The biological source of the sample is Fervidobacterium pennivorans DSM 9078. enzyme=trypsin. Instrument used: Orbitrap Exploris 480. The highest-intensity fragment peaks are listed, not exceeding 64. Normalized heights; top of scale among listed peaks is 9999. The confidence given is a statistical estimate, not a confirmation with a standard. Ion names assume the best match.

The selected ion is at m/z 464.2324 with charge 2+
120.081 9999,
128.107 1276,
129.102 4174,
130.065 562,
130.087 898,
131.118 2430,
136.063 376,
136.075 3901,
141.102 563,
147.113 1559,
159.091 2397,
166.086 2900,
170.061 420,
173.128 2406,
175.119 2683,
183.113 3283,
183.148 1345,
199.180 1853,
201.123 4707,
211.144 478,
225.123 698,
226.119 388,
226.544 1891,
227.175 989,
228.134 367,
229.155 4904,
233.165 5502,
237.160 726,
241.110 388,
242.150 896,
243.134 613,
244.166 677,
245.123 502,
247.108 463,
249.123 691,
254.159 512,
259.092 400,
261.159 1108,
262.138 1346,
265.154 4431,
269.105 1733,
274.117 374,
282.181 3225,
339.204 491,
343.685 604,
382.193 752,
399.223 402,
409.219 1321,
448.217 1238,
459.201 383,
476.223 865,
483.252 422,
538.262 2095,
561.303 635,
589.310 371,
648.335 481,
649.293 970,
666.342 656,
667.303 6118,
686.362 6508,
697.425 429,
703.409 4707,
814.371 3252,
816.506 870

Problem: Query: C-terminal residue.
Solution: Arginine (R).

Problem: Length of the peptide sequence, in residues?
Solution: Length: 7 residues.

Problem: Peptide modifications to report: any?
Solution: No modification to report.

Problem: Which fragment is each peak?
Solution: 175.119 = y1 +R, 409.219 = y3 +FS, 538.262 = y4 +E, 667.303 = y5 +E, 814.371 = y6 +F, 261.159 = b2 +LF, 245.123 = y2-NH3, 649.293 = y5-H2O, 233.165 = a2, 120.081 = F immonium

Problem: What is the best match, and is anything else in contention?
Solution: LFEEFSR (prob. 99%)